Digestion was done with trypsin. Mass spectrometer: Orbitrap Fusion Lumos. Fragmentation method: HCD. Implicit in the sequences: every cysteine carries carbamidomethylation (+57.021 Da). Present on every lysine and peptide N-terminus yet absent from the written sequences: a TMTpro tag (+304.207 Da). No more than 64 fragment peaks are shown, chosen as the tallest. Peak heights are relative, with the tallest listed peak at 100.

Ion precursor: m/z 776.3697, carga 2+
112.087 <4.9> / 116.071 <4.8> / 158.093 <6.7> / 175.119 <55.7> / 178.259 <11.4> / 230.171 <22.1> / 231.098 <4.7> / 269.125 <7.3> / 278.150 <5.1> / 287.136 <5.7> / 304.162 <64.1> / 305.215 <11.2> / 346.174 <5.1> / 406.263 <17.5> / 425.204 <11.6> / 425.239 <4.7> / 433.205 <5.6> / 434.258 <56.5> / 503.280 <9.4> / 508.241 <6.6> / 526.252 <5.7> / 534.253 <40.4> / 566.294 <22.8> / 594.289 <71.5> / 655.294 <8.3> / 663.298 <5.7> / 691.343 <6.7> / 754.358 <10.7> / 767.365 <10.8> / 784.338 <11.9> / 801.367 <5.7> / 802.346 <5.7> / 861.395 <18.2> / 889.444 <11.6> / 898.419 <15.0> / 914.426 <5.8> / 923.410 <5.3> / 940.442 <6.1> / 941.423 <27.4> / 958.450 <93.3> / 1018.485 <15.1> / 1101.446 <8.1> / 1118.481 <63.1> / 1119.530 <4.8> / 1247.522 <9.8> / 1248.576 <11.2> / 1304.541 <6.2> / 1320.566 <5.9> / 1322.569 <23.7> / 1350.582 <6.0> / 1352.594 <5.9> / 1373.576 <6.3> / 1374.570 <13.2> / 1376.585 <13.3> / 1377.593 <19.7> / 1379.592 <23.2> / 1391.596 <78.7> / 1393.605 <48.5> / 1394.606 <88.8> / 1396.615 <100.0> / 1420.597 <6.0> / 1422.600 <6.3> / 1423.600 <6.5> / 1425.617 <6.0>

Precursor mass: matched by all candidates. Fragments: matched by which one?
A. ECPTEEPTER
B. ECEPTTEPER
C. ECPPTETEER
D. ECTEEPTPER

Chosen: C (ECPPTETEER).

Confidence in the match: 0.99
Interpreted peaks:
mz,ion
112.09,Imm-R-17
158.09,y(1)-17
175.12,y(1)
231.10,TE internal
287.14,y(2)-17
304.16,y(2)
305.22,tag ion
406.26,a(1)
425.20,PPTE internal
433.21,y(3)
434.26,b(1)
526.25,PPTET internal
534.25,y(4)
566.29,a(2)
594.29,b(2)
655.29,PPTETE internal
663.30,y(5)
691.34,b(3)
767.37,precursor-18^2
861.40,y(7)
889.44,b(5)
940.44,y(8)-18
941.42,y(8)-17
958.45,y(8)
1018.49,b(6)
1101.45,y(9)-17
1118.48,y(9)
1119.53,b(7)
1248.58,b(8)